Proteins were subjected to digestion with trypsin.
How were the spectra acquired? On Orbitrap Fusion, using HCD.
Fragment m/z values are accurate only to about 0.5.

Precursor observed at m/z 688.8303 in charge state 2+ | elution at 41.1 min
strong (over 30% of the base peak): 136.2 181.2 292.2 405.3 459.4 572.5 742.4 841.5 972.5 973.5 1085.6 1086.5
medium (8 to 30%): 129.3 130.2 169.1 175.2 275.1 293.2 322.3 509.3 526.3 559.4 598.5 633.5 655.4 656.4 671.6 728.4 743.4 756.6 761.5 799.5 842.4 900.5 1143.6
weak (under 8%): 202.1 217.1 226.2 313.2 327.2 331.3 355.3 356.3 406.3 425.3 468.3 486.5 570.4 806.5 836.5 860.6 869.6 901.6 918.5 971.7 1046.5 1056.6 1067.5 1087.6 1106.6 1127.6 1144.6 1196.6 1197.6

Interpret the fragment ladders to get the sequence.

The uncharged mass of the precursor at m/z 688.8303 (2+) is 1375.646 Da.

y ions, from the C-terminus, starting at water plus a proton (19.018):
y1 175.2: +156.2 = R
y3 425.3: +250.1 = perhaps C + F, or C + M(+15.99), or H + L/I, or S + Y (order unknown)
y4 526.3: +101.0 = T
y5 655.4: +129.1 = E
y6 742.4: +87.0 = S
y7 841.5: +99.1 = V
y8 972.5: +131.0 = M
y9 1085.6: +113.1 = L/I
From the last y ion to the whole peptide (MH+): 291.1 = perhaps K/Q + Y (order unknown)

b-ion ladder, read starting at the N-terminus, from a single proton (1.007):
b2 292.2: +291.2 = perhaps K/Q + Y (order unknown)
b3 405.3: +113.1 = L/I

The steps fix <291.2>LMVSET<250.1>R, where a mass stands for residues that they leave open. L = Leu or Ile.

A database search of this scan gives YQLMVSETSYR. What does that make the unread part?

291.2 = YQ (calculated 291.122)
250.1 = SY (calculated 250.095)
Its calculated mass is 1375.644 Da, and the precursor gives 1375.646.

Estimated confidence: very strong
Fragment ions:
mz,ion
175.2,y1
275.1,b2-NH3
292.2,b2
405.3,b3
406.3,b3 isotope
425.3,y3
509.3,y4-NH3
526.3,y4
598.5,y10-H2O++
655.4,y5
742.4,y6
743.4,y6 isotope
841.5,y7
842.4,y7 isotope
972.5,y8
973.5,y8 isotope
1067.5,y9-H2O
1085.6,y9
1086.5,y9 isotope
1196.6,y10-NH3
1197.6,y10-NH3 isotope